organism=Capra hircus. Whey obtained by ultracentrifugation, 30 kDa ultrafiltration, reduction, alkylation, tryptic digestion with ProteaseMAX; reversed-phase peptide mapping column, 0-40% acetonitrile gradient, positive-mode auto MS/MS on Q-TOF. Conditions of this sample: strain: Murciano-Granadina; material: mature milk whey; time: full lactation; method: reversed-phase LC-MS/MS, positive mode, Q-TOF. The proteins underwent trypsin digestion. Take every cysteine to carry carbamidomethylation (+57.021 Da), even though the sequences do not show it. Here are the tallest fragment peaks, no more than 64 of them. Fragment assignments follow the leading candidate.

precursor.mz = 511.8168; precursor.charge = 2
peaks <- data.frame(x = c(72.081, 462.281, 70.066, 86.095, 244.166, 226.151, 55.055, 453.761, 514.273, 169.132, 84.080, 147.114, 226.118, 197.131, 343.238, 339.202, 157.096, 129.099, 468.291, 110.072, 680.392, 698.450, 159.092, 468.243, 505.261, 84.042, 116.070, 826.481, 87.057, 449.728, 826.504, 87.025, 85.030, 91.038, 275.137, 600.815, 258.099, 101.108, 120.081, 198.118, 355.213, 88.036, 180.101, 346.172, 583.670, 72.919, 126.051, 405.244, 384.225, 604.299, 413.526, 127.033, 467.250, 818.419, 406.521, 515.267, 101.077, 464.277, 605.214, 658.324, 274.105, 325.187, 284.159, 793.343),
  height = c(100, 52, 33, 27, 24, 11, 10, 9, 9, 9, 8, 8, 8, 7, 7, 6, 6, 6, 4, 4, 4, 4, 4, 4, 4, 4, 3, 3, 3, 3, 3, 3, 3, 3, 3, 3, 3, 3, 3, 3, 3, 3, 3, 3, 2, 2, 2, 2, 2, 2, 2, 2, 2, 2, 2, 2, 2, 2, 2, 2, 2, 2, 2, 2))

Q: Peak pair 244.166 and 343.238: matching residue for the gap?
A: The gap is 99.072, which matches valine (V), residue mass 99.068.

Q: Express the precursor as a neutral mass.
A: Taking the proton mass 1.00728 off the m/z and then multiplying by 2 gives 1021.619 Da.

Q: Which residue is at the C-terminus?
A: Residue: lysine (K).

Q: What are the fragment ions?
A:
m/z 147.114: y1
m/z 244.166: y2
m/z 343.238: y3
m/z 698.450: y6
m/z 826.504: y7
m/z 462.281: y8²⁺
m/z 197.131: b2
m/z 325.187: b3
m/z 680.392: b6
m/z 405.244: y7-NH3²⁺
m/z 453.761: y8-NH3²⁺
m/z 169.132: a2
m/z 226.118: int(PQ)
m/z 339.202: int(PQL)
m/z 468.243: int(PQLE)
m/z 70.066: immonium P
m/z 72.081: immonium V
m/z 84.080: immonium K-NH3
m/z 86.095: immonium L/I
m/z 101.108: immonium K

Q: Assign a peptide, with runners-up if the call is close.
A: VPQLEIVPK
Match probability: 95%

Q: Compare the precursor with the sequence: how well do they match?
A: Calculation gives m/z 511.8159, hence an error of +1.8 ppm.

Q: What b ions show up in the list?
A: b2, b3 and b6.